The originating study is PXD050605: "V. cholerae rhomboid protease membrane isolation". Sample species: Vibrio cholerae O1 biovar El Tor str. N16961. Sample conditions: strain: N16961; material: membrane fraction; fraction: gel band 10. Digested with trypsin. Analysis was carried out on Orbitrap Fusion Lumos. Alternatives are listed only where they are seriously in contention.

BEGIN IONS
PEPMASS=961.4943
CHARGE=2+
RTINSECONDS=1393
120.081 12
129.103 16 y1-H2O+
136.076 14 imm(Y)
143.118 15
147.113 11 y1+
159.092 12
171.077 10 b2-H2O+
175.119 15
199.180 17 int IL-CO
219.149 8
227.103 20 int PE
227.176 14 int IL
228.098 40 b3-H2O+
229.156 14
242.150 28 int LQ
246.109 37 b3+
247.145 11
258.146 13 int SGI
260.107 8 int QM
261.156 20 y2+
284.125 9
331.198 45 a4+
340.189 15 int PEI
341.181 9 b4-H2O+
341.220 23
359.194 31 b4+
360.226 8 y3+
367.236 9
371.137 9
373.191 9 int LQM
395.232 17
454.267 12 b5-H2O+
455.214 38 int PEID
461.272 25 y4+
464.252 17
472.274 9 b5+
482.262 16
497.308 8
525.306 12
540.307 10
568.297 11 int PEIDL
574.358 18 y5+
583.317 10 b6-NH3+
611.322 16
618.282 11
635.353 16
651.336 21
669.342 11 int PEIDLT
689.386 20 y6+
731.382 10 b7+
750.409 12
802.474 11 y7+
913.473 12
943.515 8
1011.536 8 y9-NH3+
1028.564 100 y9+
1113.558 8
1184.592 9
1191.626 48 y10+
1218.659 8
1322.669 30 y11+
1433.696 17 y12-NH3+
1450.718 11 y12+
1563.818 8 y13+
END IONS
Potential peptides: {"TSGILQMYPEIDLTVNK": "90%"}
Chemical formula: C85H140N20O28S
Theoretical neutral mass: 1920.9867 Da
Cleavages seen: 13 of 16
Protein match: UPF0125 protein VC_0850 (VC_0850, P0C6P8)
Location: 37-53